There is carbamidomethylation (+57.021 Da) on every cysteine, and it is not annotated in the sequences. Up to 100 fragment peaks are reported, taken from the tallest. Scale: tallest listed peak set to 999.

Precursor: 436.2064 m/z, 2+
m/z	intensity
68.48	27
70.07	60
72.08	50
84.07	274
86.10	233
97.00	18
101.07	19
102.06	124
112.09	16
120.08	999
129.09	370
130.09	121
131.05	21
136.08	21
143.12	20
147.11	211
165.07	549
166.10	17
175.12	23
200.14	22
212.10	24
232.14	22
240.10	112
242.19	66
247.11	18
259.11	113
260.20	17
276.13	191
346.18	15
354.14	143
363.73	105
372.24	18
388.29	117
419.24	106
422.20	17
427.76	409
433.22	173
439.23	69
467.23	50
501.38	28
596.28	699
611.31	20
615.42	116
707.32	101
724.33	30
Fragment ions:
| m/z | ion |
|---|---|
| 101.07 | Imm-Q |
| 120.08 | Imm-F |
| 136.08 | Imm-Y |
| 175.12 | y1 |
| 232.14 | y2 |
| 259.11 | b2-NH3 |
| 276.13 | b2 |
| 346.18 | y3 |
| 433.22 | y4 |
| 596.28 | y5 |
| 707.32 | y6-NH3 |
| 724.33 | y6 |
Plausible peptides:
  FQYSNGR (0.99)
Chemical formula: C38H54N12O12
Monoisotopic mass: 870.3984 Da
Intensity explained: 40%
Backbone bonds with an ion: 6 of 6
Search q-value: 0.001
Taxon: Xenopus laevis
Order not fixed by the main ion series: none

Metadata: The material is from Xenopus laevis. The peptides come from proteins digested with trypsin. The spectra were recorded on Q Exactive.